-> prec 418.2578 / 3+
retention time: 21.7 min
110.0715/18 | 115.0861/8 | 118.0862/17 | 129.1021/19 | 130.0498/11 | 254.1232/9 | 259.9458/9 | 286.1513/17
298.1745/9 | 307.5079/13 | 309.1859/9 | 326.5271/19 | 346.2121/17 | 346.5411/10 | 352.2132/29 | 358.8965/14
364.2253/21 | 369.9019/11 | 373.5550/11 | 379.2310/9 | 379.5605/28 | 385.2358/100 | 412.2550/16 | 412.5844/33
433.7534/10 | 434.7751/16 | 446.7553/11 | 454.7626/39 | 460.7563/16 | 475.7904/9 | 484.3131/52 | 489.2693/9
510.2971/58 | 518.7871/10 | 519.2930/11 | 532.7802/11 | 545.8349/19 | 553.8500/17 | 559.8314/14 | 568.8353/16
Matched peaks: y1 +V at 118.0862, y8++ at 484.3131, b1 +(ac)-S at 130.0498, b2 +R at 286.1513, b7++ at 454.7626, y9-NH3++ at 553.8500, b8-NH3++ at 510.2971, b9-NH3++ at 559.8314, precursor-H2O+++ at 412.2550, precursor-NH3+++ at 412.5844
Shortlist:
* (ac)-SRPVRNRKVV (0.90)
PTMs: acetylation on the N-terminus
Calculated monoisotopic mass: 1251.7524 Da
Precursor error: -0.7 ppm
Cleavages seen: 4 of 9
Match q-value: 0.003
Source protein: Nuclear ubiquitous casein and cyclin-dependent kinase substrate 1 (NUCKS1, Q9H1E3)
Location: 2-11
Neutral mass: 1251.752 Da
Order not fixed by the main ion series: P3-R7, K8-V9

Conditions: The sample comes from Homo sapiens. The study profiles HLA class I and class II (HLA-DR) ligandomes of primary acute myeloid leukemia tumor samples and two AML cell lines to look for endogenous neoantigens from recurrent shared mutations such as NPM1. Thirteen patient PBMC samples were each measured three times with complementary acquisition methods on an Orbitrap Elite, and the cell lines were measured on a Fusion Lumos. Conditions of this sample: material: peripheral blood mononuclear cells; clinical group: acute myeloid leukemia; extract: HLA-bound peptides (immunoprecipitation). These are peptides measured without any protease digest. Fragmentation = HCD.